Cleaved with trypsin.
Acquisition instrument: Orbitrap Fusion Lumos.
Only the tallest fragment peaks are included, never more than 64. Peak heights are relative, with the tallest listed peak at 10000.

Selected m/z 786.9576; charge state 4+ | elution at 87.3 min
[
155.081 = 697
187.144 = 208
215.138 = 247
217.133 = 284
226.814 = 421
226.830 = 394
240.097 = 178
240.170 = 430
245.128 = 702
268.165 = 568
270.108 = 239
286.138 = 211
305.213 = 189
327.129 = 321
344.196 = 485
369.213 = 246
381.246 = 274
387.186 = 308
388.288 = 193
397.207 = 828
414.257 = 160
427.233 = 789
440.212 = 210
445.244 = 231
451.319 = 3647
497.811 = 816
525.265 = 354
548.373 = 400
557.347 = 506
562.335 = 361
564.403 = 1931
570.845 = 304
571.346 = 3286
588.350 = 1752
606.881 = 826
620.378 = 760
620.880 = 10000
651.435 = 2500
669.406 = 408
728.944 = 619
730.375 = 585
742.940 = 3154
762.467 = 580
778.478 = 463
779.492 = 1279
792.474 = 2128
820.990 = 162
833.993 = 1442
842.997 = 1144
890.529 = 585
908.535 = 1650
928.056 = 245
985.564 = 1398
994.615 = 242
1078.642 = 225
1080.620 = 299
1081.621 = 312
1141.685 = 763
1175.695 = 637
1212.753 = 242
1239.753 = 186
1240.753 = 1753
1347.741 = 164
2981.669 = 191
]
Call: [+304.2071]-K[+304.2071]EGAFVPFVTLGDPGIEQSLK[+304.2071]
Estimated confidence: confident, 99%
Modified residues: a TMTpro tag on the N-terminus, a TMTpro tag on K1 and a TMTpro tag on K21
Formula: C127[13C]21H237N27[15N]6O40
Precursor mass error: -1.2 ppm
Explained intensity: 85%
Precursor neutral mass: 3143.801 Da
Order taken from the database: K1-A4, G15-I16
Peaks accounted for:
y(1): 451.319
y(2): 564.403
y(3): 651.435
y(4): 779.492
y(5): 908.535
y(7): 1078.642
y(8): 1175.695
y(8)^2: 588.350
y(10): 1347.741
b(4): 994.615
b(4)^2: 497.811
b(5): 1141.685
b(5)^2: 571.346
b(6): 1240.753
b(6)^2: 620.880
b(7)^2: 669.406
b(8)^2: 742.940
b(9)^2: 792.474
b(10)^2: 842.997
b(12)^2: 928.056
b(13)^2: 985.564
y(4)-NH3: 762.467
y(4)-H2O^2: 381.246
y(5)-H2O: 890.529
b(5)-H2O^2: 562.335
b(10)-H2O^2: 833.993
a(6): 1212.753
int. PG: 155.081
int. TL-CO: 187.144
int. TL: 215.138
int. PF-CO: 217.133
int. PF: 245.128
int. PGI: 268.165
int. GDP: 270.108
int. LGD: 286.138
int. GDPG: 327.129
int. FVP: 344.196
int. TLGD: 387.186
int. PGIE: 397.207
int. PFVT: 445.244
int. PGIEQ: 525.265
cleaved tag: 305.213